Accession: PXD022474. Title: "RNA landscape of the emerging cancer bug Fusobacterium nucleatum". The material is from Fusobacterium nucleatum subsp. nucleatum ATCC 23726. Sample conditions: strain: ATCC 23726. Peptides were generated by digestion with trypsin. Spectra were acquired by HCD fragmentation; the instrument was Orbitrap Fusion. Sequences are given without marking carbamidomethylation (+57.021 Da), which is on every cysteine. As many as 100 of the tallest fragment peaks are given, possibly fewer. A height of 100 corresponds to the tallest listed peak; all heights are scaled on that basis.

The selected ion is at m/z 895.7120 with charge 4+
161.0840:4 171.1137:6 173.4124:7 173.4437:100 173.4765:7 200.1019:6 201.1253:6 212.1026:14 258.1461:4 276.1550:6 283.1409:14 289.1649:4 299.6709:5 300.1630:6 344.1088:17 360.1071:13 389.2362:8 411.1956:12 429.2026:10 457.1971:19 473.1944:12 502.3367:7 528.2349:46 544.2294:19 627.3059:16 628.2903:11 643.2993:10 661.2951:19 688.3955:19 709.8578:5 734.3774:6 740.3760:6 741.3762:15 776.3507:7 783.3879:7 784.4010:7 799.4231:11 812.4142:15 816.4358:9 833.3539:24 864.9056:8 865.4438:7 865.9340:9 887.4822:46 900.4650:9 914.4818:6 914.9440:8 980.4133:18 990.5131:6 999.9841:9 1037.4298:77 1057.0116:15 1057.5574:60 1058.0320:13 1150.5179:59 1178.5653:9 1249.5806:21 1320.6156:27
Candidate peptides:
1) KPSDEAIASYDKLFYVGIDPNAQGIAQGELIEK: 0.90
Mods: none | Molecular formula: C161H251N39O53 | Calculated monoisotopic mass: 3578.8144 Da | Precursor mass error: +1.2 ppm | Intensity explained: 22% | Protein's organism: Fusobacterium nucleatum | Observed mass: 3578.819 Da | Order not shown by the fragments: K1-A6, S9-L13, Y15-D19, P20-I25, G28-L30, E32-K33
What each peak is: 258.1461: y2-H2O; 276.1550: y2; 283.1409: int(PNA); 389.2362: y3; 411.1956: b4-NH3; 628.2903: b6; 688.3955: y6; 709.8578: b13²⁺; 734.3774: y14²⁺; 741.3762: b7; 783.3879: b14²⁺; 799.4231: y7-NH3; 812.4142: b8; 816.4358: y7; 887.4822: y8; 990.5131: b18-H2O²⁺; 1057.0116: b19²⁺